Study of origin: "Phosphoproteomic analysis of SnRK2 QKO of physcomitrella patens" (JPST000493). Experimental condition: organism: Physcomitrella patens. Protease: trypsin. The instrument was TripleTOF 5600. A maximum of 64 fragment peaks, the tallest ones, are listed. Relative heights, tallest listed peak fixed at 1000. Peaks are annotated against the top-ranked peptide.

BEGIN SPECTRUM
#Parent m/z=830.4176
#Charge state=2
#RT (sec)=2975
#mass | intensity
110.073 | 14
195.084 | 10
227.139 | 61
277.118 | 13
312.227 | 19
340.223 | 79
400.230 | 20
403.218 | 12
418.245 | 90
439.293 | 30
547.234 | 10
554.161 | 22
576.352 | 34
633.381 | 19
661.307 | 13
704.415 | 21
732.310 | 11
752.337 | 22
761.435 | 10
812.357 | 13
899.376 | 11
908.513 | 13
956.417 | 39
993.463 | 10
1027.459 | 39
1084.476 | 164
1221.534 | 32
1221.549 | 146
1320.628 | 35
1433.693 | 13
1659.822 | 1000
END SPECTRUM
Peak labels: {"110.073": "immonium H", "227.139": "b2", "312.227": "a3", "340.223": "b3", "439.293": "b4", "547.234": "y4-NH3", "576.352": "b5", "633.381": "b6", "704.415": "b7", "752.337": "y6", "761.435": "b8", "908.513": "b9", "956.417": "y8", "1027.459": "y9", "1084.476": "y10", "1221.549": "y11", "1320.628": "y12", "1433.693": "y13", "1659.822": "prec"}
Matches:
1. [Acetyl]-AIIVHGAGFSTC[Carbamidomethyl]TQR (99%)
Modifications: acetylation on the N-terminus and carbamidomethylation on C12; Molecular formula: C71H114N22O22S; Theoretical neutral mass: 1658.8199 Da; Observed mass: 1658.821 Da